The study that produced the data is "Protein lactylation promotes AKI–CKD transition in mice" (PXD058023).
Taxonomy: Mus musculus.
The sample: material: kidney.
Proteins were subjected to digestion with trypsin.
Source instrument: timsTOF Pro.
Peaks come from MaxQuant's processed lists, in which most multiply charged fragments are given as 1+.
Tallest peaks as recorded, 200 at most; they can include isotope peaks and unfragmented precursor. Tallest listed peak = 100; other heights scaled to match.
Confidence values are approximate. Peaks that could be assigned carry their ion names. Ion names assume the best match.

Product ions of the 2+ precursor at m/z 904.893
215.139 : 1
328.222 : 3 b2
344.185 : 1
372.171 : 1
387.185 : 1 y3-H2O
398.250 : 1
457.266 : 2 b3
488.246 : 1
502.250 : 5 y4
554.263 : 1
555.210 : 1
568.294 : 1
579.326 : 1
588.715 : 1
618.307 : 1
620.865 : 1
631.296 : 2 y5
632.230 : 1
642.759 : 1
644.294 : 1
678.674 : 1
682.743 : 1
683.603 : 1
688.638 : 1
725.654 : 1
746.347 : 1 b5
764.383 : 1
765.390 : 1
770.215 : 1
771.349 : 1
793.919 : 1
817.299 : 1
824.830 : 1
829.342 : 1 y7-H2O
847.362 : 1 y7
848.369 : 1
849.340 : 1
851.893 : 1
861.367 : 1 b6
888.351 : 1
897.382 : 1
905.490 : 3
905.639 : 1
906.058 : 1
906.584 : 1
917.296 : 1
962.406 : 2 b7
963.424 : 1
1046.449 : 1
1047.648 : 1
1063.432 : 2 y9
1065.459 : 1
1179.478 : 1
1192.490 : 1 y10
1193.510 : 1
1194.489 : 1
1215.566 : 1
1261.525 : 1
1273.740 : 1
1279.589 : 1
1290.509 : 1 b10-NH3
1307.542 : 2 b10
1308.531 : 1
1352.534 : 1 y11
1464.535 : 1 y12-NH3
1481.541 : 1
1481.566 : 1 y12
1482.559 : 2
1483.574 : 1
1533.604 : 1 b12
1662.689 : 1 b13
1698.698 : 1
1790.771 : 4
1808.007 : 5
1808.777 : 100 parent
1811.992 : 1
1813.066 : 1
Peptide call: LK[+86.0368]EC[+57.0215]EDTSEEPEEK (confidence 35%); else something else (confidence 65%)
Observed mass: 1807.771 Da